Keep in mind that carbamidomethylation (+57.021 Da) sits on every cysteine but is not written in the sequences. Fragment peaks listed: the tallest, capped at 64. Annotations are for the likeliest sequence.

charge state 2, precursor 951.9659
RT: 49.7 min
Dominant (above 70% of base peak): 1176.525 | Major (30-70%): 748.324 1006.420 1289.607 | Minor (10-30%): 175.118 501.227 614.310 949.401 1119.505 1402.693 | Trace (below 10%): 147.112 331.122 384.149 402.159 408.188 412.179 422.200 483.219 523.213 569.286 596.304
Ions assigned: y1+ at 147.11; SGAD internal at 331.12; b5-H2O+ at 384.15; b5+ at 402.16; y3+ at 408.19; b6-H2O+ at 483.22; b6+ at 501.23; y4+ at 523.21; b7-H2O+ at 596.30; b7+ at 614.31; y6+ at 748.32; y9+ at 949.40; y10+ at 1006.42; y11+ at 1119.51; y12+ at 1176.53; y13+ at 1289.61; y14+ at 1402.69
Putative peptide: ASGADVLIGLGGGSPQDTCK 98%
Modified residues: only the fixed ones
Molecular formula: C78H131N23O30S
Precursor error: +1.0 ppm
Intensity explained: 92%
Backbone bonds with an ion: 11 of 19
Observed mass: 1901.917 Da
Order not shown by the fragments: A1-D5, G12-S14, P15-Q16, T18-C19

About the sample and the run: Conditions of this sample: organism: Homo sapiens; material: dental calculus (archaeological); extract: SP3 protein extraction, trypsin digest. The protease used was trypsin. Spectrometer: Q Exactive.